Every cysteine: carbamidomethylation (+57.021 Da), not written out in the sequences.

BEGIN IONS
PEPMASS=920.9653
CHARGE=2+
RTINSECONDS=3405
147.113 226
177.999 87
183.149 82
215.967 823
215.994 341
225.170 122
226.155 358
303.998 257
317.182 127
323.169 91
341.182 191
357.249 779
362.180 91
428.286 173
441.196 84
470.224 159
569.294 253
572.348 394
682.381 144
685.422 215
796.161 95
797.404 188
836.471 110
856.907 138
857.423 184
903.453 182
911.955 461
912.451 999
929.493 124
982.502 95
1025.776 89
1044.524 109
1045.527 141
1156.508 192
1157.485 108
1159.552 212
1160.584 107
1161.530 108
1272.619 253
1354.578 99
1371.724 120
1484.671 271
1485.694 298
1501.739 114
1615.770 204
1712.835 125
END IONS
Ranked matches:
1. KPDEVLDDEDIGSAPLK: 99%
Mods: none; Elemental formula: C79H129N19O31; Share of listed intensity explained: 64%; Bond coverage: 13 of 16; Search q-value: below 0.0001; Taxon: Bos taurus; Measured neutral mass: 1839.916 Da; Order taken from the database: E9-D10, G12-S13, P15-L16
Assigned peaks: y1 147.113 | b2 226.155 | b3-H2O 323.169 | b3 341.182 | y3 357.249 | y4 428.286 | internal PDEV 441.196 | b4 470.224 | b5 569.294 | y6 572.348 | b6 682.381 | y7 685.422 | b7 797.404 | y16 2+ 856.907 | parent-H2O 2+ 911.955 | parent-NH3 2+ 912.451 | y9 929.493 | y10 1044.524 | y10 M+1 1045.527 | b10 1156.508 | y11 1159.552 | y12 1272.619 | b14 1484.671 | y15 1615.770 | y16 1712.835

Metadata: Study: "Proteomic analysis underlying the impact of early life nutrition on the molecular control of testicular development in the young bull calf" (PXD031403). Source species: Bos taurus. Experimental condition: material: testes parenchyma. The digesting enzyme was trypsin. The mass spectrometer used was Q Exactive, with HCD as the fragmentation method.